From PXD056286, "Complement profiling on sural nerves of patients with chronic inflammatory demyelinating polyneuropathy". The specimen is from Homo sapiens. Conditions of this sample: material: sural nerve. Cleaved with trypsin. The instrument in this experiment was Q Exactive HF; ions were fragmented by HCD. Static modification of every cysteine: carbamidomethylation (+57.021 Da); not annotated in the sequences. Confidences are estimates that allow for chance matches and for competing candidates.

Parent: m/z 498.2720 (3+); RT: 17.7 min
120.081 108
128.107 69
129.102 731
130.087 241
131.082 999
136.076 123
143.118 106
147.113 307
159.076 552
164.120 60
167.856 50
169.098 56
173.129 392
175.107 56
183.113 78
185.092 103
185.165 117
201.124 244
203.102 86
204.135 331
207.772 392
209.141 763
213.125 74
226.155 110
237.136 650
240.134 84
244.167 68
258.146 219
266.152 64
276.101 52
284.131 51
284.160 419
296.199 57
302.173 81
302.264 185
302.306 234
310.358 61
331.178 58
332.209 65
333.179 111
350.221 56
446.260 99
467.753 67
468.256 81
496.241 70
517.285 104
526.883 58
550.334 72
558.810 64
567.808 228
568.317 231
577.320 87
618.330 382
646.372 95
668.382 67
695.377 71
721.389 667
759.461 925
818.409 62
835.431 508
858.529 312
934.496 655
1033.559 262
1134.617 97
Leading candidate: SAVTTVVNPKYEGK 99%
Formula: C66H109N17O22; Calculated monoisotopic mass: 1491.7933 Da; Mass error: +0.6 ppm; Share of listed intensity explained: 61%; Source protein: Integrin beta-1 (ITGB1, P05556); Protein positions: 785-798; Species: Homo sapiens; Measured neutral mass: 1491.794 Da
Fragment assignments:
ion	m/z
y1+	147.113
y2+	204.135
y3+	333.179
y4+	496.241
y6+	721.389
y7+	835.431
y8+	934.496
y8++	467.753
y9+	1033.559
y9++	517.285
y10+	1134.617
y10++	567.808
y11++	618.330
b2+	159.076
b3+	258.146
y1-H2O+	129.102
y1-NH3+	130.087
y7-NH3+	818.409
y10-H2O++	558.810
b3-H2O+	240.134
a2+	131.082
VT-CO internal	173.129
TT-CO internal	175.107
VT-H2O internal	183.113
TT-H2O internal	185.092
VT internal	201.124
TT internal	203.102
PK internal	226.155
VTT-H2O internal	284.160
VTT internal	302.173
immonium Y	136.076